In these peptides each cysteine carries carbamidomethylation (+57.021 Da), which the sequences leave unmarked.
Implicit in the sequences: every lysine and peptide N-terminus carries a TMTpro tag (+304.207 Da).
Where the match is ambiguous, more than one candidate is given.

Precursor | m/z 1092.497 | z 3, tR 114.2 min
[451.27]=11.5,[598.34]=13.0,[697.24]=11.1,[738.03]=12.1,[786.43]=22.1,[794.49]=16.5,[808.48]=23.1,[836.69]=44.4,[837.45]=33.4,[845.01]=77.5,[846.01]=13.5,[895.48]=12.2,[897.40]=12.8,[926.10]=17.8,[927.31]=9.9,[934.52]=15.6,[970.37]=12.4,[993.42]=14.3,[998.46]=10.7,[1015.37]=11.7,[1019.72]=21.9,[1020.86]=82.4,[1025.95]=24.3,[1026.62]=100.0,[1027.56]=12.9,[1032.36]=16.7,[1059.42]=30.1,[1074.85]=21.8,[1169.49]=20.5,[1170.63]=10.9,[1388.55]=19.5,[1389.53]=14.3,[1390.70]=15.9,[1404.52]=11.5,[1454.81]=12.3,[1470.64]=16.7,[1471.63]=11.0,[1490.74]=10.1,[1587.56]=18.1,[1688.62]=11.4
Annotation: 897.40 = y7; 998.46 = b6; 786.43 = b11++; 836.69 = b12++ +T; 1390.70 = b21++; 1454.81 = b22++ +Q; 993.42 = y8-NH3
Shortlist:
- AMFESQSEDELTPFDM[+15.9949]SIQCIQSVY: 45%
- AMFESQSEDELTP[+15.9949]FDMSIQCIQSVY: 10%
- AM[+15.9949]FESQSEDELTPFDMSIQCIQSVY: 5%
Localization is not certain.
Measured neutral mass: 3274.469 Da

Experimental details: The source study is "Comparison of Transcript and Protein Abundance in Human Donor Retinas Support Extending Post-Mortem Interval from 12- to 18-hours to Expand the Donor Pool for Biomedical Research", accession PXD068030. In terms of species, the sample is from Homo sapiens. The sample: material: retina (macular punch inferior to fovea); mixed in multiplex: post-mortem interval 12 h and 18 h, 7 donors; fraction: high pH fraction 24% acetonitrile. Protease used: trypsin. Fragment spectra were generated by CID and measured on Orbitrap Eclipse. MS2 resolution: low (0.5 m/z tolerance).